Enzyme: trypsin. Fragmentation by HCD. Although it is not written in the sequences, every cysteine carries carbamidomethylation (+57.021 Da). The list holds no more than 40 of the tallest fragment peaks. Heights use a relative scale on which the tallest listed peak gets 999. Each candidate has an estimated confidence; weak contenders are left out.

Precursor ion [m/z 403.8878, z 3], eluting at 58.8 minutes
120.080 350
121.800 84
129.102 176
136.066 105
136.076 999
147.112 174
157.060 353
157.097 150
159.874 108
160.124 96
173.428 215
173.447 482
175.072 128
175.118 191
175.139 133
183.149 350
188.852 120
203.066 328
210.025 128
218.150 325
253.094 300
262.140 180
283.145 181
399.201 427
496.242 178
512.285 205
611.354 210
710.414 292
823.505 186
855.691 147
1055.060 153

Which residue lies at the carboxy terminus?
Lysine [K].

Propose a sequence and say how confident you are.
SDSPIVVIHDK - firm, 99%

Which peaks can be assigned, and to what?
mz,ion
399.201,y3
203.066,b2
710.414,y6
611.354,y5
512.285,y4
823.505,y7
262.140,y2
129.102,y1-H2O
147.112,y1
175.072,a2

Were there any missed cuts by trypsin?
None were missed.

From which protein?
Cilia- and flagella-associated protein 45 (Cfap45, Q9D9U9), residues 50 to 60; number of other genes with the same peptide: 1.

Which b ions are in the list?
b2.

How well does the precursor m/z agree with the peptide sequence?
Computed m/z 403.8873, giving +1.2 ppm error.